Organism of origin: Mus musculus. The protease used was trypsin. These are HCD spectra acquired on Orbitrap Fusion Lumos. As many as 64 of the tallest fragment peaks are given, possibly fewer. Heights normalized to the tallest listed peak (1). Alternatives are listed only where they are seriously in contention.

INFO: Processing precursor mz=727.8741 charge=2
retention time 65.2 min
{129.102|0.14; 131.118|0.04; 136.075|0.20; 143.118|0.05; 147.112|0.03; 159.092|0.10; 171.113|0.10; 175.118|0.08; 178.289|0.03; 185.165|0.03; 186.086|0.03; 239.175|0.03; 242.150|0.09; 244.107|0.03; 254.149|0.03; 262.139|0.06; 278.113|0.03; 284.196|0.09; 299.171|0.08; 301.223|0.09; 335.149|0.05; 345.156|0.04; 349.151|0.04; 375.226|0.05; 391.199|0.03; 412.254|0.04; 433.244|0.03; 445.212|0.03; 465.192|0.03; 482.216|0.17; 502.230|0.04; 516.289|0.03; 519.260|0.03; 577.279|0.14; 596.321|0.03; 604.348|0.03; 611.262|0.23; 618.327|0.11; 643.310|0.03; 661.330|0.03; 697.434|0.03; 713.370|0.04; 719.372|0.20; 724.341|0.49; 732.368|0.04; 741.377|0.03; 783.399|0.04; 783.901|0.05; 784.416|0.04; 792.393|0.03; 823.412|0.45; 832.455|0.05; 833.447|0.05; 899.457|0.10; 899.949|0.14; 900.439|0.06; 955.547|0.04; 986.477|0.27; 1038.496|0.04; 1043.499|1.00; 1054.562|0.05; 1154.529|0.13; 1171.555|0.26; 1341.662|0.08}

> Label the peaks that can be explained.
y1 = 175.118, y2 = 335.149, y3 = 482.216, y4 = 611.262, y5 = 724.341, y6 = 823.412, y7 = 986.477, y8 = 1043.499, y9 = 1171.555, y11 = 1341.662, b2 = 171.113, b3 = 284.196, b4 = 412.254, y3-NH3 = 465.192, y9-NH3 = 1154.529, y9-H2O 2+ = 577.279, a2 = 143.118, int. QG = 186.086, int. LQ = 242.150, int. GLQ = 299.171, int. QGY = 349.151, int. GYVL = 433.244, immonium Y = 136.075

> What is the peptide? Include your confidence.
{"LGLQGYVLEFC(cam)R": "near certain"}

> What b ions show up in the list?
b2, b3 and b4.

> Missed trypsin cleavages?
Missed cleavages: none.

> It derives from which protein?
Myosin-binding protein H (Mybph, P70402), residues 106 to 117.

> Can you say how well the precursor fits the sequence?
The error is -3.5 ppm, given a calculated m/z of 727.8767.